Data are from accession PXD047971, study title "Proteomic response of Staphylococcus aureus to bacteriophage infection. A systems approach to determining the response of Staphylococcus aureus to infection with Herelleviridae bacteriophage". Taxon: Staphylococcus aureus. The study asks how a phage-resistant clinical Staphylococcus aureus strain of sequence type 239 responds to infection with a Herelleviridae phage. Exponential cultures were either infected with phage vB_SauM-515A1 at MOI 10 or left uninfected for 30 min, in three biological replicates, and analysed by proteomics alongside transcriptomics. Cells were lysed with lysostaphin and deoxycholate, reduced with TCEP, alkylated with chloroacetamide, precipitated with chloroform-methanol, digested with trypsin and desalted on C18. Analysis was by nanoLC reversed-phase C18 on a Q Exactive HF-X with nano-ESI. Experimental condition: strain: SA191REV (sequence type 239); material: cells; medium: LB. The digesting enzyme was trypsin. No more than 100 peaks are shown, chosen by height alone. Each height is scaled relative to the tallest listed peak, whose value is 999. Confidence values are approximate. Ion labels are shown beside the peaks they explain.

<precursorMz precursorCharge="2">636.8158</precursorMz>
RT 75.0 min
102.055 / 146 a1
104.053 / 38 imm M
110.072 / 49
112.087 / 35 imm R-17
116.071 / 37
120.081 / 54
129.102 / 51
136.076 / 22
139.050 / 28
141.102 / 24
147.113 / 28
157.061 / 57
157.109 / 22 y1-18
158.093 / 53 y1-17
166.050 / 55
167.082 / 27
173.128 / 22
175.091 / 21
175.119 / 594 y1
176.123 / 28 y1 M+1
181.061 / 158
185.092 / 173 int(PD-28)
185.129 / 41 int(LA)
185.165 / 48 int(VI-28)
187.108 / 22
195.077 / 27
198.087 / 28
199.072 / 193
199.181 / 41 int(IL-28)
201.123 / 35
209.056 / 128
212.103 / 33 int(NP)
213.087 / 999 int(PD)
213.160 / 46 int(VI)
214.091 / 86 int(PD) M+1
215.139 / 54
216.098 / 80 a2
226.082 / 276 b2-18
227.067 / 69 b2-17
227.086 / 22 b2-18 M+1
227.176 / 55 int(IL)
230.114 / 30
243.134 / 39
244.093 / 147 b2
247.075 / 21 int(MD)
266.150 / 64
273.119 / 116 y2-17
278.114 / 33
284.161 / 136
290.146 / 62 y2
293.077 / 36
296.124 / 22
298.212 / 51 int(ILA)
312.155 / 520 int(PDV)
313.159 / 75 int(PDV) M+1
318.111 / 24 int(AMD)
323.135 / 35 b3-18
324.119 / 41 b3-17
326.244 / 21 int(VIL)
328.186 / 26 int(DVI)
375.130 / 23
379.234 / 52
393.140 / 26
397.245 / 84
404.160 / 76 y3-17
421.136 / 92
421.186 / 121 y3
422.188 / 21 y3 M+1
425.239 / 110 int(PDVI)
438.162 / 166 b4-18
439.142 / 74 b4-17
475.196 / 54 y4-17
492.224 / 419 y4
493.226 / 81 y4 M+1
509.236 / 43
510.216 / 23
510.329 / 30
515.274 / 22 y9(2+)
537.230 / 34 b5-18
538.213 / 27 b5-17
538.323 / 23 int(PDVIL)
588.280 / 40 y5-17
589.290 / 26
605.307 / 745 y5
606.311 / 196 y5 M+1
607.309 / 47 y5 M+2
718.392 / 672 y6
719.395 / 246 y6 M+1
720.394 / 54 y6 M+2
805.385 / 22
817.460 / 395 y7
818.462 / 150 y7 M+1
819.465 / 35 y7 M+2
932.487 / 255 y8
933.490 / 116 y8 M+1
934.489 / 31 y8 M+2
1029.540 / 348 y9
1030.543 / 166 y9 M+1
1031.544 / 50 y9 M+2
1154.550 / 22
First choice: ENPDVILAMDR (99%)
Elemental formula: C53H89N15O19S | Precursor error: -0.7 ppm | Intensity explained: 82%